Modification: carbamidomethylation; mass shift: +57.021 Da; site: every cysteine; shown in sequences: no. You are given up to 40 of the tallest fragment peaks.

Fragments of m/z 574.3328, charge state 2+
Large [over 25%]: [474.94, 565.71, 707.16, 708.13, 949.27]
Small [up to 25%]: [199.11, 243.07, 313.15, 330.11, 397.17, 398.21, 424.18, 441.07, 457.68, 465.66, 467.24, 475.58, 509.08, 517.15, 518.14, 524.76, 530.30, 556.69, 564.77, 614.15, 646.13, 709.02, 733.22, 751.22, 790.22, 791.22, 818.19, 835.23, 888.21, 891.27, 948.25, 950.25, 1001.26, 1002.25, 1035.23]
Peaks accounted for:
397.17	y3+
707.16	y6+
835.23	y7+
949.27	y8+
474.94	y8++
524.76	y9++
199.11	b2+
313.15	b3+
441.07	b4+
751.22	b7+
888.21	b8+
1001.26	b9+
818.19	y7-NH3+
424.18	b4-NH3+
733.22	b7-H2O+
708.13	y6+ M+1
950.25	y8+ M+1
1002.25	b9+ M+1
Candidates, best first: {"VVNQPNVHIK": "99%"}
Precursor error: +0.1 ppm
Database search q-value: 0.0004
Measured neutral mass: 1146.651 Da

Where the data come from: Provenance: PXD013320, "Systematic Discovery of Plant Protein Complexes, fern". Source organism: Ceratopteris richardii. Conditions of this sample: run type: fraction series; material: frond extract; extract: native extract, size exclusion chromatography. enzyme=trypsin. Acquisition instrument: Orbitrap Fusion. Fragments were measured at unit resolution, so match them within 0.5 m/z.